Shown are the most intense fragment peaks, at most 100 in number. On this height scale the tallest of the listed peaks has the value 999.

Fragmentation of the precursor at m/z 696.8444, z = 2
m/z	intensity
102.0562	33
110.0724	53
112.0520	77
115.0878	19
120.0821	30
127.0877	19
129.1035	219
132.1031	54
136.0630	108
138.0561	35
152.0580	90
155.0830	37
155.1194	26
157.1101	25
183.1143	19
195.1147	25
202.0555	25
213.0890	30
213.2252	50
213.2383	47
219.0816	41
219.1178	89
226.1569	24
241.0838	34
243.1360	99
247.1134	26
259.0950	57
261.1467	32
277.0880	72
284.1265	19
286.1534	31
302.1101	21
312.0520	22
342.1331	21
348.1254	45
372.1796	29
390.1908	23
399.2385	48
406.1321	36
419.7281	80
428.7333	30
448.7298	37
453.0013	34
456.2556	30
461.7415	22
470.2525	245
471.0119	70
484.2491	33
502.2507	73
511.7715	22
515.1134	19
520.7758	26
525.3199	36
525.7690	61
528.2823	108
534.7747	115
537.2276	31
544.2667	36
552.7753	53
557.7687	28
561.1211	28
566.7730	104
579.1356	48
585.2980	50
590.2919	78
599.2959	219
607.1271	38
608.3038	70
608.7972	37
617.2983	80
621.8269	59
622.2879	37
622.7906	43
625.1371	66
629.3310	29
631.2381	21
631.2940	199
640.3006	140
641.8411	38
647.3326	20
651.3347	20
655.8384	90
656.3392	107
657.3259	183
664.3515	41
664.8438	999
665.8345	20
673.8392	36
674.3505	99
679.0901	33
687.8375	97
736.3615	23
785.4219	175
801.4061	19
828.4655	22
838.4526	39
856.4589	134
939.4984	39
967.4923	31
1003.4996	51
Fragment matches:
| m/z | ion |
|---|---|
| 132.1031 | y1 +L |
| 261.1467 | y2 +E |
| 390.1908 | y3 +E |
| 537.2276 | y4 +M[Oxidation] |
| 736.3615 | y6 +KA |
| 286.1534 | b2 +RE |
| 399.2385 | b3 +L |
| 528.2823 | b4 +E |
| 657.3259 | b5 +E |
| 785.4219 | b6 +K |
| 856.4589 | b7 +A |
| 428.7333 | b7 2+ |
| 1003.4996 | b8 +M[Oxidation] |
| 502.2507 | b8 2+ |
| 566.7730 | b9 2+ +E |
| 631.2940 | b10 2+ +E |
| 243.1360 | y2-H2O |
| 372.1796 | y3-H2O |
| 544.2667 | y5-CH4SO |
| 801.4061 | y7-CH4SO |
| 640.3006 | b5-NH3 |
| 838.4526 | b7-H2O |
| 419.7281 | b7-H2O 2+ |
| 939.4984 | b8-CH4SO |
| 557.7687 | b9-H2O 2+ |
| 622.2879 | b10-H2O 2+ |
| 629.3310 | a5 |
| 828.4655 | a7 |
| 664.8438 | precursor-CH4SO 2+ |
| 687.8375 | precursor-H2O 2+ |
| 348.1254 | AM[Oxidation]E internal |
| 406.1321 | M[Oxidation]EE internal |
| 102.0562 | immonium E |
| 622.7906 | b10-H2O 2+ isotope |
Leading candidate: RELEEKAM[Oxidation]EEL
P(correct): 99%
Molecular formula: C57H97N15O23S
Precursor mass error: +10.0 ppm
Intensity explained: 47%
Cleavages seen: 9 of 10
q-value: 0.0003
From protein: Kinesin-like protein KIF2C (KIF2C, Q99661)
Protein positions: 642-652
Species: Homo sapiens
Precursor neutral mass: 1391.674 Da

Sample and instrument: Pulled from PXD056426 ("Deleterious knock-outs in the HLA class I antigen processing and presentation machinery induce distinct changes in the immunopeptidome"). The sample was taken from Homo sapiens. Conditions of this sample: strain: HAP1; material: cultured cells; extract: HLA class I immunopeptides (W6/32 immunoprecipitation). No protease was used to prepare these peptides. The instrument in this experiment was Q Exactive HF; ions were fragmented by HCD.